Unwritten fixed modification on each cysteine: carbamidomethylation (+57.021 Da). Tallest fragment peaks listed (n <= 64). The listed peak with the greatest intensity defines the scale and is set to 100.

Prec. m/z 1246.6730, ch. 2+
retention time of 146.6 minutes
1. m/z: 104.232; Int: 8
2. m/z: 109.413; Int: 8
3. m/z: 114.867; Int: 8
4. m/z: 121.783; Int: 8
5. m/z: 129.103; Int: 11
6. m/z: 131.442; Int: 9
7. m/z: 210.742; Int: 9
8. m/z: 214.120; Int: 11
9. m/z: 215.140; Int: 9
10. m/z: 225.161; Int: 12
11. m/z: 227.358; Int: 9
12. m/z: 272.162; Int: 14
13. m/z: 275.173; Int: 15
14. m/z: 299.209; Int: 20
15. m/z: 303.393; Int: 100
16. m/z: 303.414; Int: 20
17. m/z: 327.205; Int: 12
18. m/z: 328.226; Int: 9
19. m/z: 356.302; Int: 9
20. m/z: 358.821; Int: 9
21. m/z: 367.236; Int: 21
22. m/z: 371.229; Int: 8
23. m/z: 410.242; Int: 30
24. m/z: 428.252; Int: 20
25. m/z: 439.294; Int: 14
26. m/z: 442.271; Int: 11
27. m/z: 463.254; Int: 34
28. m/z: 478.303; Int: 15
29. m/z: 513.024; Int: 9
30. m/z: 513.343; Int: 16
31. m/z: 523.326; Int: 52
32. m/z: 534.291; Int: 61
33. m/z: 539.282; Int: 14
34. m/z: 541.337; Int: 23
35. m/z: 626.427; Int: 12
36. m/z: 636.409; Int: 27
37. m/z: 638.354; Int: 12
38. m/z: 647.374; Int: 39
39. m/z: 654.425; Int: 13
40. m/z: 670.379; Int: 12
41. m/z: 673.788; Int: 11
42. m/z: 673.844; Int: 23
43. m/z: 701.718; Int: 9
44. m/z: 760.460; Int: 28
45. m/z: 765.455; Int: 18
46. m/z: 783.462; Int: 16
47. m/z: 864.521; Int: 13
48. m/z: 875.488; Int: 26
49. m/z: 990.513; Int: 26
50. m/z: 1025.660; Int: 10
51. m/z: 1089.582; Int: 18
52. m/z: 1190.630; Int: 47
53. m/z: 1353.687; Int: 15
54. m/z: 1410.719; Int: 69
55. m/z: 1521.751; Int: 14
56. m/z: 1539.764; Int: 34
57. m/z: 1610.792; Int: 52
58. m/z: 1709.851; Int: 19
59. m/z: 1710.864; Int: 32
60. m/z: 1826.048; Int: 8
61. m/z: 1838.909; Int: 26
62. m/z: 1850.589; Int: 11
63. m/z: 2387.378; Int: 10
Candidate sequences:
1. GVGLTLIEVAEGYTVDDIIASTGAK | good
PTMs: none
Molecular formula: C110H182N26O39
Intensity explained: 69%
Neutral mass: 2491.331 Da
Order not shown by the fragments: G1-G3, S21-T22, G23-K25
Annotation:
129.103 → a2+
214.120 → b3+
215.140 → int(LT)
272.162 → int(GLT)
275.173 → y3+
299.209 → a4+
327.205 → b4+
328.226 → int(LTL)
371.229 → int(VGLT)
410.242 → b5-H2O+
428.252 → b5+
463.254 → y5+
513.343 → a6+
523.326 → b6-H2O+
534.291 → y6+
541.337 → b6+
626.427 → a7+
636.409 → b7-H2O+
647.374 → y7+
654.425 → b7+
760.460 → y8+
765.455 → b8-H2O+
783.462 → b8+
864.521 → b9-H2O+
875.488 → y9+
990.513 → y10+
1089.582 → y11+
1190.630 → y12+
1353.687 → y13+
1410.719 → y14+
1521.751 → y15-H2O+
1539.764 → y15+
1610.792 → y16+
1709.851 → y17+
1710.864 → y17+ isotope
1838.909 → y18+

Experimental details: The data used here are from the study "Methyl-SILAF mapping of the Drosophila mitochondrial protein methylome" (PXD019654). organism=Drosophila melanogaster. Proteolysis was carried out with trypsin. Fragmentation was done with HCD.